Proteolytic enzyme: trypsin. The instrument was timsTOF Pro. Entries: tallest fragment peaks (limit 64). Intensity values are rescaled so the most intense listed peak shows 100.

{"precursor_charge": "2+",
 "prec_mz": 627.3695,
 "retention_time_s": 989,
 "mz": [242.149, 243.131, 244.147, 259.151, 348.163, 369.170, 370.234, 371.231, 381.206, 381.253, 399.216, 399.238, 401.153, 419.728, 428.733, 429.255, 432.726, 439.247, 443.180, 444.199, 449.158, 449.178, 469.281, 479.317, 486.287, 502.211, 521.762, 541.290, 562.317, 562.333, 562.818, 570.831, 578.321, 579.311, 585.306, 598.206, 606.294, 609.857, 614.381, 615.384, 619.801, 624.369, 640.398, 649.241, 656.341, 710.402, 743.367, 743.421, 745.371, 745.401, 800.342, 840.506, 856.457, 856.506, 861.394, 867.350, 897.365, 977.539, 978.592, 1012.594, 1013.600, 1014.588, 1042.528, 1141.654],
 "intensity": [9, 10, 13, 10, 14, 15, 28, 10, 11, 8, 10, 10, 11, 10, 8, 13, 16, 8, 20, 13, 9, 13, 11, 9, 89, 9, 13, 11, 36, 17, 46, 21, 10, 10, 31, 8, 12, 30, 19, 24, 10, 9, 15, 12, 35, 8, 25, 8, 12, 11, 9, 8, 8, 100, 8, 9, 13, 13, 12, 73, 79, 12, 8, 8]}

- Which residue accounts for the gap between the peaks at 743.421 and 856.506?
  Spacing 113.085 -> leucine or isoleucine (L/I), residue mass 113.084.

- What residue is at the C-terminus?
  K = lysine.

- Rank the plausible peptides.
  LQGVLEKPLEK
Assignment confidence: 0.99
Close rivals: nothing close

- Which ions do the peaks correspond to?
  856.506 → y7
486.287 → y4
1013.600 → y9 M+1
1012.594 → y9
562.818 → y10-NH3(2+) M+1
562.317 → y10-NH3(2+)
570.831 → y10(2+)
614.381 → y5
978.592 → b9
469.281 → y8-H2O(2+)
381.206 → b4-NH3
242.149 → b2
743.421 → y6

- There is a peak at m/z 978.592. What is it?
  Peak at m/z 978.592, assigned b9: the first 9 residues (LQGVLEKPL), charge 1+.

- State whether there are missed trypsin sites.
  No missed cleavages.

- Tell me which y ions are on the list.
  y4, y5, y6, y7, y9 and y10.

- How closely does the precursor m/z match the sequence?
  Theoretical m/z 627.3768; mass error -11.7 ppm.